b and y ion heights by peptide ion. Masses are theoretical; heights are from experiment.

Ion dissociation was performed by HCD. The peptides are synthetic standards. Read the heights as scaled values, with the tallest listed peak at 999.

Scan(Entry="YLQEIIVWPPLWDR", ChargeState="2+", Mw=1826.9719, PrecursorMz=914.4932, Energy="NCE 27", mz=[175.119, 277.155, 290.146, 405.213, 476.225, 534.256, 647.340, 686.362, 760.424, 783.415, 859.492, 969.494, 1045.572, 1068.562, 1181.647, 1294.731, 1423.773, 1551.832], intensity=[40, 50, 10, 100, 20, 220, 180, 60, 110, 999, 70, 579, 60, 440, 450, 120, 90, 20], label=["y(1)+", "b(2)+", "y(2)+", "b(3)+", "y(3)+", "b(4)+", "b(5)+", "y(5)+", "b(6)+", "y(6)+", "b(7)+", "y(7)+", "b(8)+", "y(8)+", "y(9)+", "y(10)+", "y(11)+", "y(12)+"])

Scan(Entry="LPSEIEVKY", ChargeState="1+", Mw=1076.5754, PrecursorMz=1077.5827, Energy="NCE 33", mz=[211.144, 298.176, 310.176, 427.219, 540.303, 669.345, 768.414, 780.414, 867.446, 896.509, 964.499], intensity=[120, 80, 240, 999, 350, 939, 370, 30, 50, 150, 90], label=["b(2)+", "b(3)+", "y(2)+", "b(4)+", "b(5)+", "b(6)+", "b(7)+", "y(6)+", "y(7)+", "b(8)+", "y(8)+"])

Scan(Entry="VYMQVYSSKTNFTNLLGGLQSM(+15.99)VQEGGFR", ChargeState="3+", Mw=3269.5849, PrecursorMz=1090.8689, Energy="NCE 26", mz=[175.119, 263.139, 322.187, 379.209, 394.180, 436.230, 522.238, 565.273, 577.767, 621.307, 691.330, 693.331, 724.848, 747.872, 775.371, 784.370, 792.400, 804.414, 832.393, 888.935, 939.435, 945.477, 1002.498, 1026.467, 1059.040, 1154.526, 1166.586, 1187.577, 1200.602, 1244.118, 1267.610, 1324.631, 1325.650, 1375.184, 1381.653, 1439.214, 1448.688, 1494.737, 1504.734, 1663.778], intensity=[189, 459, 108, 81, 135, 486, 513, 378, 81, 459, 162, 486, 54, 189, 81, 189, 324, 54, 162, 432, 189, 108, 135, 864, 108, 648, 54, 54, 54, 81, 162, 270, 405, 81, 999, 54, 81, 243, 81, 54], label=["y(1)+", "b(2)+", "y(2)+", "y(3)+", "b(3)+", "y(4)+", "b(4)+", "y(5)+", "y(10)++", "b(5)+", "y(13)++", "y(6)+", "b(12)++", "y(14)++", "b(13)++", "b(6)+", "y(7)+", "y(15)++", "b(14)++", "b(15)++", "y(8)+", "b(16)++", "b(18)++", "y(9)+", "b(19)++", "y(10)+", "b(21)++", "b(10)+", "y(22)++", "y(23)++", "y(11)+", "y(12)+", "y(24)++", "y(25)++", "y(13)+", "y(26)++", "b(12)+", "y(14)+", "y(27)++", "b(14)+"])

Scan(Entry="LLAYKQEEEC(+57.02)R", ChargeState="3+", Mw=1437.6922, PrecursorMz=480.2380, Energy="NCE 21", mz=[227.175, 298.213, 489.719, 571.251, 593.235, 606.769, 663.311, 850.336], intensity=[130, 10, 40, 90, 10, 999, 180, 20], label=["b(2)+", "b(3)+", "y(7)++", "y(8)++", "y(4)+", "y(9)++", "y(10)++", "y(6)+"])

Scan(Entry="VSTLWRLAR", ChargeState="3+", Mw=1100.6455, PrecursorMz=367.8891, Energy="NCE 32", mz=[175.119, 187.108, 246.156, 258.174, 351.214, 359.240, 407.756, 458.280, 501.796, 515.341, 701.421], intensity=[360, 50, 50, 10, 100, 110, 100, 290, 999, 10, 20], label=["y(1)+", "b(2)+", "y(2)+", "y(4)++", "y(5)++", "y(3)+", "y(6)++", "y(7)++", "y(8)++", "y(4)+", "y(5)+"])

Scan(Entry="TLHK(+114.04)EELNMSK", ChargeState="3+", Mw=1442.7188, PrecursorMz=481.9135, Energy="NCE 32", mz=[147.113, 215.139, 234.145, 352.198, 362.193, 365.185, 479.228, 592.312, 615.301, 721.355, 850.398, 852.421, 1092.535], intensity=[999, 420, 959, 460, 130, 509, 959, 779, 759, 330, 470, 150, 140], label=["y(1)+", "b(2)+", "y(2)+", "b(3)+", "b(5)++", "y(3)+", "y(4)+", "y(5)+", "y(9)++", "y(6)+", "y(7)+", "b(6)+", "y(8)+"])

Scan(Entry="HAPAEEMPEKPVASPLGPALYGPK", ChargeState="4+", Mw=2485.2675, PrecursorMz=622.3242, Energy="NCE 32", mz=[147.113, 209.103, 244.166, 301.187, 318.143, 373.216, 377.193, 383.663, 401.727, 464.250, 506.236, 506.795, 550.311, 577.334, 609.285, 635.278, 648.372, 658.819, 694.337, 737.853, 745.424, 747.938, 766.319, 802.446, 842.922, 860.985, 863.372, 871.433, 915.530, 926.505, 992.414, 1012.583, 1099.615, 1120.509, 1170.652, 1366.773], intensity=[20, 460, 60, 200, 30, 400, 60, 20, 110, 190, 110, 160, 20, 150, 20, 480, 250, 50, 60, 250, 679, 10, 509, 999, 20, 60, 20, 20, 200, 10, 110, 100, 20, 40, 10, 30], label=["y(1)+", "b(2)+", "y(2)+", "y(3)+", "b(6)++", "y(7)++", "b(4)+", "b(7)++", "y(8)++", "y(4)+", "b(5)+", "y(10)++", "y(11)++", "y(5)+", "b(11)++", "b(6)+", "y(6)+", "b(12)++", "b(13)++", "b(14)++", "y(7)+", "y(15)++", "b(7)+", "y(8)+", "b(16)++", "y(17)++", "b(8)+", "b(17)++", "y(9)+", "y(18)++", "b(9)+", "y(10)+", "y(11)+", "b(10)+", "y(12)+", "y(14)+"])

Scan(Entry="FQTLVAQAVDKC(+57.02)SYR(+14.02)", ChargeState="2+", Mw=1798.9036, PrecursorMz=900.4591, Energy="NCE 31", mz=[189.135, 276.134, 377.182, 439.230, 490.266, 606.296, 655.830, 712.372, 727.356, 762.896, 842.383, 941.451, 1012.488, 1140.547, 1211.584, 1310.652, 1423.736, 1524.784], intensity=[140, 549, 370, 50, 140, 90, 90, 180, 320, 300, 230, 280, 480, 380, 999, 410, 70, 170], label=["y(1)+", "b(2)+", "b(3)+", "y(3)+", "b(4)+", "y(10)++", "y(11)++", "y(12)++", "y(5)+", "y(13)++", "y(6)+", "y(7)+", "y(8)+", "y(9)+", "y(10)+", "y(11)+", "y(12)+", "y(13)+"])

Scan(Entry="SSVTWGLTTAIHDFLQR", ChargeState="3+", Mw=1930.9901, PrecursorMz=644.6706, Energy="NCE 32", mz=[175.071, 175.119, 274.140, 303.178, 375.187, 408.212, 416.262, 464.754, 500.272, 550.796, 563.330, 601.320, 657.862, 678.357, 686.373, 731.372, 779.412, 815.416, 829.936, 879.470, 928.500, 933.468, 999.537, 1100.585, 1201.632, 1314.716, 1371.738], intensity=[180, 120, 80, 40, 190, 200, 80, 60, 80, 140, 220, 340, 190, 290, 999, 40, 529, 629, 440, 50, 310, 20, 250, 250, 260, 40, 140], label=["b(2)+", "y(1)+", "b(3)+", "y(2)+", "b(4)+", "y(6)++", "y(3)+", "y(7)++", "y(8)++", "y(9)++", "y(4)+", "y(10)++", "y(11)++", "y(5)+", "y(12)++", "b(7)+", "y(13)++", "y(6)+", "y(14)++", "y(15)++", "y(7)+", "b(9)+", "y(8)+", "y(9)+", "y(10)+", "y(11)+", "y(12)+"])

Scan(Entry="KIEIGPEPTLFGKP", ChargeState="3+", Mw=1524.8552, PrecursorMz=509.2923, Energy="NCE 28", mz=[116.071, 224.631, 242.186, 244.166, 271.171, 281.173, 301.187, 319.697, 371.229, 380.224, 384.219, 432.745, 448.255, 483.269, 484.313, 521.782, 541.334, 561.340, 578.324, 638.387, 662.387, 705.903, 759.440, 767.430, 888.483, 965.530, 1078.614, 1282.704], intensity=[589, 40, 70, 60, 30, 50, 180, 120, 230, 909, 70, 30, 430, 30, 220, 20, 999, 260, 20, 50, 240, 50, 649, 909, 30, 140, 50, 20], label=["y(1)+", "y(4)++", "b(2)+", "y(2)+", "b(5)++", "y(5)++", "y(3)+", "b(6)++", "b(3)+", "y(7)++", "b(7)++", "b(8)++", "y(4)+", "b(9)++", "b(4)+", "y(10)++", "b(5)+", "y(5)+", "y(11)++", "b(6)+", "y(6)+", "b(13)++", "y(7)+", "b(7)+", "y(8)+", "b(9)+", "b(10)+", "b(12)+"])

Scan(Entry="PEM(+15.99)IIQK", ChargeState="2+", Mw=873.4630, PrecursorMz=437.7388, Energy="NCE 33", mz=[147.113, 227.103, 275.171, 374.138, 388.255, 487.222, 501.340, 600.306, 648.375, 728.365, 777.417], intensity=[320, 380, 260, 999, 230, 699, 110, 130, 140, 10, 190], label=["y(1)+", "b(2)+", "y(2)+", "b(3)+", "y(3)+", "b(4)+", "y(4)+", "b(5)+", "y(5)+", "b(6)+", "y(6)+"])